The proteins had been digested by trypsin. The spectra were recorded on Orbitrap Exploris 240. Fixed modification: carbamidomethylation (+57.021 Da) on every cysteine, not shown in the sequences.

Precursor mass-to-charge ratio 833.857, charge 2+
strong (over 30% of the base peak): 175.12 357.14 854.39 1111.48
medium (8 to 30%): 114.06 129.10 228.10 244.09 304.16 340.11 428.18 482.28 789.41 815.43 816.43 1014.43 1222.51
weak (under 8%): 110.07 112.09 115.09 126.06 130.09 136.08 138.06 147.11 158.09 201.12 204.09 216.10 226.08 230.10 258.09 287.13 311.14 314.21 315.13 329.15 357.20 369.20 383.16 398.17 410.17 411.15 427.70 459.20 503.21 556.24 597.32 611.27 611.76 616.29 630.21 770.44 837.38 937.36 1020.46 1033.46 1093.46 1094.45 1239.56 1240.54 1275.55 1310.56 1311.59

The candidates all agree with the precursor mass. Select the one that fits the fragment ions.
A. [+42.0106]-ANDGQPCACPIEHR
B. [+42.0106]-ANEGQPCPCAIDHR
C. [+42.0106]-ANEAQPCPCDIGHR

Option C: [+42.0106]-ANEAQPCPCDIGHR. Totals of matched b and y ions: 3 for A, 5 for B and 14 for C.

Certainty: 99%
Assigned peaks:
110.07  immonium H
112.09  immonium R-NH3
114.06  b1
158.09  y1-NH3
175.12  y1
216.10  internal-NE-CO
226.08  internal-NE-H2O
228.10  b2
230.10  internal-PC-CO
244.09  internal-NE
258.09  internal-PC
315.13  internal-NEA
329.15  a3
340.11  b3-NH3
357.14  b3
369.20  y3
410.17  b4-H2O
411.15  b4-NH3
427.70  y7++
428.18  b4
482.28  y4
556.24  b5
597.32  y5
611.27  y10-H2O++
611.76  y10-NH3++
630.21  internal-PCPCD
837.38  y7-NH3
854.39  y7
1014.43  y8
1093.46  y9-H2O
1094.45  y9-NH3
1111.48  y9
1222.51  y10-NH3
1310.56  y11